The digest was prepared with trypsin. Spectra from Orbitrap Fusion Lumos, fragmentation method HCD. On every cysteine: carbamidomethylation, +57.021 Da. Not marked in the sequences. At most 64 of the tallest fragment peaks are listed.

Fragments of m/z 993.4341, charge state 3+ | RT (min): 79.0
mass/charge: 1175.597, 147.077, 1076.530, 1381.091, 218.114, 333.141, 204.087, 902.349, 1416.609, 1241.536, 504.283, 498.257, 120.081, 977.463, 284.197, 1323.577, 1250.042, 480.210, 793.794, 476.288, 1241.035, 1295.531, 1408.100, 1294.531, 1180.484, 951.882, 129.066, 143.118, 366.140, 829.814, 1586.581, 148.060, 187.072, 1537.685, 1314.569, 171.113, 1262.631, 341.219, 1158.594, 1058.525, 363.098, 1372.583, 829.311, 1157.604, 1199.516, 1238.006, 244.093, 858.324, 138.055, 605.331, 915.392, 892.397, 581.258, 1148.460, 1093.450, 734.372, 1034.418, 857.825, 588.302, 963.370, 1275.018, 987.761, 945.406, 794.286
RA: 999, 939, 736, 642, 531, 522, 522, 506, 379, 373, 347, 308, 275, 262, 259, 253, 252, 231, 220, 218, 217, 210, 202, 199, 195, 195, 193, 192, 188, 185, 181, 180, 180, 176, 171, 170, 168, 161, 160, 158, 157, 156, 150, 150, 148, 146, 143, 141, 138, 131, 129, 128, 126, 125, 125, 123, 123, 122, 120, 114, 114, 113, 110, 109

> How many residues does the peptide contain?
Its length is 28 residues.

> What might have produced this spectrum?
GILGYTEDQVVSCDFNSNSHSSTFDAGA 99%

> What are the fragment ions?
120.081: immonium F
129.066: y2-H2O
143.118: a2
147.077: y2
171.113: b2
187.072: DA internal
218.114: y3
244.093: DQ internal
284.197: b3
333.141: y4
341.219: b4
363.098: SCD internal
476.288: a5
480.210: y5
504.283: b5
581.258: y6
605.331: b6
734.372: b7
902.349: y17(2+)
951.882: y18(2+)
977.463: b9
987.761: p-NH3(3+)
1058.525: b10-H2O
1076.530: b10
1093.450: y11
1175.597: b11
1180.484: y12
1199.516: b22(2+)
1238.006: y23(2+)
1241.035: b23-H2O(2+)
1241.536: b23-NH3(2+)
1250.042: b23(2+)
1262.631: b12
1294.531: y13
1295.531: y13 iso1
1314.569: b24-H2O(2+)
1323.577: b24(2+)
1372.583: b25-NH3(2+)
1381.091: b25(2+)
1408.100: b26-NH3(2+)
1416.609: b26(2+)
1537.685: b14

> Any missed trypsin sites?
It has none.

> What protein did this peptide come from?
Glyceraldehyde-3-phosphate dehydrogenase (Gapdh, P16858, Mus musculus), residues 270 to 297 (not unique: other genes encoding it, 3).

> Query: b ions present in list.
b2, b3, b4, b5, b6, b7, b9, b10, b11, b12, b14, b22, b23, b24, b25 and b26.